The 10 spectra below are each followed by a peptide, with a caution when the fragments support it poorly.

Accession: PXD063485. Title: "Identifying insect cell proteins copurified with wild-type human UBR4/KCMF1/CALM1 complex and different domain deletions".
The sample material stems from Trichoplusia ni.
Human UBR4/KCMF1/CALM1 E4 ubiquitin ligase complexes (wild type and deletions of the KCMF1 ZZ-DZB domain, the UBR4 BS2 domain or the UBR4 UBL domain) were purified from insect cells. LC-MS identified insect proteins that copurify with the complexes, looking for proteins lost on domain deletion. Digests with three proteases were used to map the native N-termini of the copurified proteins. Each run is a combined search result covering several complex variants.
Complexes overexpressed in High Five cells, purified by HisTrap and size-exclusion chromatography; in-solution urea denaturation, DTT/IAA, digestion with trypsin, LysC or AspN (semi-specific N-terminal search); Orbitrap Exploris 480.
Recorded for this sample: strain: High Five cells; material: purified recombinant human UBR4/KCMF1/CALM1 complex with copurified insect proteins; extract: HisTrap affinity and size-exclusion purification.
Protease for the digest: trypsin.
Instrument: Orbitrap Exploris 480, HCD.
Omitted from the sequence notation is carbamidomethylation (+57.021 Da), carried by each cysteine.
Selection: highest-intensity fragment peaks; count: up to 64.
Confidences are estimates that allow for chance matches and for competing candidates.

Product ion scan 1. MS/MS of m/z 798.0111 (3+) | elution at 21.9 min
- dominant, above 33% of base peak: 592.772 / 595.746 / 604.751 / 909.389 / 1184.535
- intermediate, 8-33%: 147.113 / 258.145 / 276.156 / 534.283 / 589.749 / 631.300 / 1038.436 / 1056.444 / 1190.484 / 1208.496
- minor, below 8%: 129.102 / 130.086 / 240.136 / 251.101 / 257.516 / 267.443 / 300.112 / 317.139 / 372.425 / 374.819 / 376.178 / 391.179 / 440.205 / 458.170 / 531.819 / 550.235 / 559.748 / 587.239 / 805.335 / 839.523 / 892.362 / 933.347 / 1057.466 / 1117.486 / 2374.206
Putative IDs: unidentified

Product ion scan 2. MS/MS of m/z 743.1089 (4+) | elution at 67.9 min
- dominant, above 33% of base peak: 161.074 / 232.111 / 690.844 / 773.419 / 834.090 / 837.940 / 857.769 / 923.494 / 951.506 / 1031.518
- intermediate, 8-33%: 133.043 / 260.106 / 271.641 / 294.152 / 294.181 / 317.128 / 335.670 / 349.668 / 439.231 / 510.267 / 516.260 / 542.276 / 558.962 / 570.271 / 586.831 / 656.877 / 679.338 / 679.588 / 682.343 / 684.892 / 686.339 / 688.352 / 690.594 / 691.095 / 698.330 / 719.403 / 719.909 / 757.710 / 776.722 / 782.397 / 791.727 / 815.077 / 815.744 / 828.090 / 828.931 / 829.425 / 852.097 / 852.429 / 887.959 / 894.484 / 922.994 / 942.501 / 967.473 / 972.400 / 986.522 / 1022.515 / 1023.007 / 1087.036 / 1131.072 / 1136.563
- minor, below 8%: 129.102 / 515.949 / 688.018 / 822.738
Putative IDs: no confident match

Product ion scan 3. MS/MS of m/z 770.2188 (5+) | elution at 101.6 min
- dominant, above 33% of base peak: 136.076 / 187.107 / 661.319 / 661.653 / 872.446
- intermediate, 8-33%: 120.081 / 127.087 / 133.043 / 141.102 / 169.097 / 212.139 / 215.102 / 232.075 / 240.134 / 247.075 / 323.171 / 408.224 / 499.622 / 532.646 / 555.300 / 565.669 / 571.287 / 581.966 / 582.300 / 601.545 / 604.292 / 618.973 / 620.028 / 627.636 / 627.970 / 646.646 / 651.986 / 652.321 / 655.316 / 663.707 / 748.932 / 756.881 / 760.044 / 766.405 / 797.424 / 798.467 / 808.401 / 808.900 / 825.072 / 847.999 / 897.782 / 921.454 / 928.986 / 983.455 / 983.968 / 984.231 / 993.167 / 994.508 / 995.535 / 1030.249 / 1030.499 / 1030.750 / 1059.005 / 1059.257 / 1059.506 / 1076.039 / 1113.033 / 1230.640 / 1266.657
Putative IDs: no confident match

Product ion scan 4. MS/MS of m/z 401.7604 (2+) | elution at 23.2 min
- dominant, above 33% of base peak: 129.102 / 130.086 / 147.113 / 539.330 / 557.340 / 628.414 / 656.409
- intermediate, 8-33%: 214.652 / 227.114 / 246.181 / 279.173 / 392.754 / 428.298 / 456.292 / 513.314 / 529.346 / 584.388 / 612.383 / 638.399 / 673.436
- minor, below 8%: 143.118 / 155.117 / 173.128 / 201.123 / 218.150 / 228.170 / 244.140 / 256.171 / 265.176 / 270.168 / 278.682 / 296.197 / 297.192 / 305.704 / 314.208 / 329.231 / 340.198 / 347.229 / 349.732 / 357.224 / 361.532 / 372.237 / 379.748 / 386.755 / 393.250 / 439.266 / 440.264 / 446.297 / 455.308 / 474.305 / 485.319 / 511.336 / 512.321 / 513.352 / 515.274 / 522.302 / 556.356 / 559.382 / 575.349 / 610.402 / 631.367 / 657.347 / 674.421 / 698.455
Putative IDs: unknown

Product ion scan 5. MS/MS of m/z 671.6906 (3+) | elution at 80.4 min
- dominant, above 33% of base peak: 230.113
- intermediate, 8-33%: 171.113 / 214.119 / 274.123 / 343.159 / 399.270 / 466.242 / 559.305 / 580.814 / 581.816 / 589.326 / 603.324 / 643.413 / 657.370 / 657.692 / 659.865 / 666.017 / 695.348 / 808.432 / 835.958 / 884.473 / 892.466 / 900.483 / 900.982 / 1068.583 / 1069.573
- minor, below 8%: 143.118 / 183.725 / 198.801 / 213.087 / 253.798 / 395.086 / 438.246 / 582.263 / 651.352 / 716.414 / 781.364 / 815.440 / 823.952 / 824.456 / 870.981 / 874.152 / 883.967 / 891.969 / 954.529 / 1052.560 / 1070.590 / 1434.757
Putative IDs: none found

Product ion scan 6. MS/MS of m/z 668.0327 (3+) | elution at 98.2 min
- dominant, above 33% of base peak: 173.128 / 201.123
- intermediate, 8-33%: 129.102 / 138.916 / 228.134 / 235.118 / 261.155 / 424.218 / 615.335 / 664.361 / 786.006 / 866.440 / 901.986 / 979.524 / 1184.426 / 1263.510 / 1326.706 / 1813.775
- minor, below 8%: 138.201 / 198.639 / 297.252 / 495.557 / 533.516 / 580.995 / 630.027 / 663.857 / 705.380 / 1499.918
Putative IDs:
#1 SLLNFTPHIISNLQYNK [90%]
Error: +3.9 ppm
Matched intensity: 70%
Source protein: Uncharacterized protein LOC113494076 (LOC113494076, A0A7E5VI72)
Fragment matches: 129.102 [y1-18] | 173.128 [a2] | 201.123 [b2] | 228.134 [int. LN] | 235.118 [int. PH] | 261.155 [y2] | 424.218 [y3] | 615.335 [y10^2+] | 663.857 [y11^2+] | 664.361 [y11^2+ isotope] | 705.380 [y12-18^2+] | 866.440 [y7] | 979.524 [y8] | 1326.706 [y11]

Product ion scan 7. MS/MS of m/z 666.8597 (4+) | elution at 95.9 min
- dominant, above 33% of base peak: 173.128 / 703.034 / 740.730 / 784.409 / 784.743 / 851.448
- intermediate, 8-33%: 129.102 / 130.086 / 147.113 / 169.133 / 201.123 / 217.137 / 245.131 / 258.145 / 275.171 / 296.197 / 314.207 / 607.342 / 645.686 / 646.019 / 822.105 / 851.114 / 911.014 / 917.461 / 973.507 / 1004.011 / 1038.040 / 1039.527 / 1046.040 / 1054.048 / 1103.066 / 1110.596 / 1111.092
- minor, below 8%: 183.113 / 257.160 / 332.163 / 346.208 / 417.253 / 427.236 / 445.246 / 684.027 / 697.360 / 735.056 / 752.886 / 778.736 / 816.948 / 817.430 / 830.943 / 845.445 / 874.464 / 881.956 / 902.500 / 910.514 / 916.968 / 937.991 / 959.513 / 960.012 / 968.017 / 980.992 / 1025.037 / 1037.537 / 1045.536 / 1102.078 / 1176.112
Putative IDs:
#1 LSIMLGDDGLAARSRLYSALSQAQK [90%]
Error: +1.2 ppm
Matched intensity: 84%
Source protein: Uncharacterized protein LOC113502904 (LOC113502904, A0A7E5WID5)
Fragment matches: 129.102 [y1-18] | 130.086 [y1-17] | 147.113 [y1] | 173.128 [a2] | 183.113 [b2-18] | 201.123 [b2] | 217.137 [int. IM-28] | 245.131 [int. IM] | 257.160 [y2-18] | 258.145 [y2-17] | 275.171 [y2] | 296.197 [b3-18] | 314.207 [b3] | 332.163 [int. SIM] | 346.208 [y3] | 417.253 [a4] | 427.236 [b4-18] | 445.246 [b4] | 607.342 [y17^3+] | 645.686 [y18^3+] | 646.019 [y18^3+ isotope] | 684.027 [y19^3+] | 703.034 [y20^3+] | 740.730 [y21^3+] | 784.409 [y22^3+] | 784.743 [y22^3+ isotope] | 816.948 [y15-17^2+] | 822.105 [y23^3+] | 851.114 [y24^3+] | 851.448 [y24^3+ isotope] | 910.514 [y17^2+] | 911.014 [y17^2+ isotope] | 959.513 [y18-17^2+] | 960.012 [y18-17^2+ isotope] | 968.017 [y18^2+] | 1045.536 [y20-17^2+] | 1046.040 [y20-17^2+ isotope] | 1054.048 [y20^2+] | 1102.078 [y21-17^2+] | 1110.596 [y21^2+] | 1111.092 [y21^2+ isotope] | 1176.112 [y22^2+]

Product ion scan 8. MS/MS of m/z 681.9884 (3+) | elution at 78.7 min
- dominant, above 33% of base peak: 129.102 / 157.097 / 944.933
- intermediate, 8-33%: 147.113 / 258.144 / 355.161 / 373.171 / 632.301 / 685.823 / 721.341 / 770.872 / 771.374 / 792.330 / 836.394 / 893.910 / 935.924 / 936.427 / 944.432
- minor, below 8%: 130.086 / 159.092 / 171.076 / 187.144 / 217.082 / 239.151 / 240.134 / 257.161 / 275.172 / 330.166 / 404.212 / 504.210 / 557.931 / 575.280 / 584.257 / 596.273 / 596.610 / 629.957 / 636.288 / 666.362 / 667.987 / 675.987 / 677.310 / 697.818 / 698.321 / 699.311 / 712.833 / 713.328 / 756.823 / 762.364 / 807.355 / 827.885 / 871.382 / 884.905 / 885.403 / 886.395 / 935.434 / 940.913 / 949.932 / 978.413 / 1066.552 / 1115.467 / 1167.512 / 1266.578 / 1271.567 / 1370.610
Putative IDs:
#1 VGTYSAGSYPNSSPSEELAK [65%]
#2 NQPARVCEHCFQELQK [10%]
#3 something else [25%]
The evidence is split between these peptides.
Fragment matches under the best match: 129.102 [a2] | 130.086 [y1-17] | 147.113 [y1] | 157.097 [b2] | 217.082 [int. SE] | 240.134 [b3-18] | 258.144 [b3] | 330.166 [y6-17^2+] | 596.273 [y17^3+] | 596.610 [y17^3+ isotope] | 629.957 [y18^3+] | 675.987 [parent-18^3+] | 884.905 [y17-18^2+] | 885.403 [y17-17^2+] | 886.395 [b9] | 893.910 [y17^2+] | 935.434 [y18-18^2+] | 935.924 [y18-17^2+] | 936.427 [y18-17^2+ isotope] | 944.432 [y18^2+] | 944.933 [y18^2+ isotope]

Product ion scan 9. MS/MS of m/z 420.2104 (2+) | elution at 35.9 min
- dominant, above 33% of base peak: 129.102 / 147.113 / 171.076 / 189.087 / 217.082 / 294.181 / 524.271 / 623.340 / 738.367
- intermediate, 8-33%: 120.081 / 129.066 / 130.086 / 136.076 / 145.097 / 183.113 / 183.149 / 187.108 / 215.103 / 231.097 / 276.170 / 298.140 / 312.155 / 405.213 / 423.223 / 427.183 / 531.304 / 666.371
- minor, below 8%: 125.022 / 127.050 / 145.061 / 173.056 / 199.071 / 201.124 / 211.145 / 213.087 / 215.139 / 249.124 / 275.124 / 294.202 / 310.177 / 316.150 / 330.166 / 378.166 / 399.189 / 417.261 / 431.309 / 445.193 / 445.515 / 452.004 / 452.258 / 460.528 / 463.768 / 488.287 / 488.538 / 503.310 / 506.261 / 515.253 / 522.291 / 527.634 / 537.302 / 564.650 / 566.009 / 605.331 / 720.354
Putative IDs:
#1 TDVTEFK [98%]
Error: -1.2 ppm
Matched intensity: 69%
Source protein: PTB domain-containing adapter protein ced-6 isoform X1 (LOC113504275, A0A7E5WNI0)
Fragment matches: 120.081 [immonium F] | 129.102 [y1-18] | 130.086 [y1-17] | 147.113 [y1] | 183.113 [int. VT-18] | 187.108 [int. DV-28] | 189.087 [a2] | 199.071 [b2-18] | 201.124 [int. VT] | 213.087 [int. TE-18] | 215.103 [int. DV] | 217.082 [b2] | 231.097 [int. TE] | 276.170 [y2-18] | 294.181 [y2] | 298.140 [b3-18] | 312.155 [int. VTE-18] | 316.150 [b3] | 330.166 [int. VTE] | 378.166 [int. TEF] | 399.189 [b4-18] | 405.213 [y3-18] | 423.223 [y3] | 445.193 [int. DVTE] | 506.261 [y4-18] | 524.271 [y4] | 605.331 [y5-18] | 623.340 [y5] | 720.354 [y6-18] | 738.367 [y6]

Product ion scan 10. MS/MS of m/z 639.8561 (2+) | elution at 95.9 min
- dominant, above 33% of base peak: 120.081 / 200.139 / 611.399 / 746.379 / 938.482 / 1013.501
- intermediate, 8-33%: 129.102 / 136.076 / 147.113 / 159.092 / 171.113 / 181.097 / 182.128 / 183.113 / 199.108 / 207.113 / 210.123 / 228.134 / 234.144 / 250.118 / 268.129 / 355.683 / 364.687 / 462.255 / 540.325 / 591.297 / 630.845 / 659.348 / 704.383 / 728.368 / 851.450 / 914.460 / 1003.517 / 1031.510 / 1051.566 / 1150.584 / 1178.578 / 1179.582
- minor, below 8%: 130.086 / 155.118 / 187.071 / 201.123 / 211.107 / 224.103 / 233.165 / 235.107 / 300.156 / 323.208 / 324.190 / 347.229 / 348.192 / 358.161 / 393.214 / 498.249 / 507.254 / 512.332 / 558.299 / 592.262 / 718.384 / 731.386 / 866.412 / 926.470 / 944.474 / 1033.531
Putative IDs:
#1 QVISFIEDLSK [90%]
Error: +8.5 ppm
Matched intensity: 40%
Fragment matches: 120.081 [immonium F] | 129.102 [y1-18] | 130.086 [y1-17] | 147.113 [y1] | 200.139 [a2] | 210.123 [b2-18] | 211.107 [b2-17] | 228.134 [b2] | 234.144 [y2] | 323.208 [b3-18] | 324.190 [b3-17] | 347.229 [y3] | 348.192 [int. ISF] | 358.161 [int. IED] | 462.255 [y4] | 591.297 [y5] | 630.845 [parent-18^2+] | 704.383 [y6] | 851.450 [y7] | 914.460 [b8-18] | 938.482 [y8] | 1051.566 [y9]